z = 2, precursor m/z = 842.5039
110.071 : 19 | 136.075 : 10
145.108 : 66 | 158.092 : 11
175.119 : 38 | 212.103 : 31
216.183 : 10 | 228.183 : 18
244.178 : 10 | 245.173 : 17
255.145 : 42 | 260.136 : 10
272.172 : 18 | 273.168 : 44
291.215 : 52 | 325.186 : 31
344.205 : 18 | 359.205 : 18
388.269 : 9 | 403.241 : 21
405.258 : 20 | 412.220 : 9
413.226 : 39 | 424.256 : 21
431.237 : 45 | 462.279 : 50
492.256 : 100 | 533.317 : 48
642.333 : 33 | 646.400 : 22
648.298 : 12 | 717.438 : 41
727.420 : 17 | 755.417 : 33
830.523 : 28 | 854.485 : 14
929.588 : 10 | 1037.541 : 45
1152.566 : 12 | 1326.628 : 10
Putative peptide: (+144.10)-QASPNIVIALAGNK(+144.10) (prob. 0.99)
Elemental formula: C69[13C]6H130N20[15N]2O21
Monoisotopic mass: 1682.9923 Da
Matched intensity: 64%
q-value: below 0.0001
Taxon: Mus musculus
Precursor neutral mass: 1682.993 Da
Stretches of unproven order: P4-N5
Peak identities: 291.215 (y1) | 405.258 (y2) | 462.279 (y3) | 533.317 (y4) | 646.400 (y5) | 717.438 (y6) | 830.523 (y7) | 929.588 (y8) | 273.168 (b1) | 344.205 (b2) | 431.237 (b3) | 642.333 (b5) | 755.417 (b6) | 854.485 (b7) | 413.226 (b3-H2O) | 245.173 (a1) | 403.241 (a3) | 727.420 (a6) | 212.103 (PN internal) | 325.186 (PNI internal) | 412.220 (SPNI internal) | 424.256 (PNIV internal) | 145.108 (whole tag)

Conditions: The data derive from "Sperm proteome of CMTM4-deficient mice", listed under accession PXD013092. The sample was taken from Mus musculus. Experimental condition: material: sperm; itraq mix: Cmtm4 knockout and wild type. Protease for the digest: trypsin. Instrument for these spectra: Q Exactive.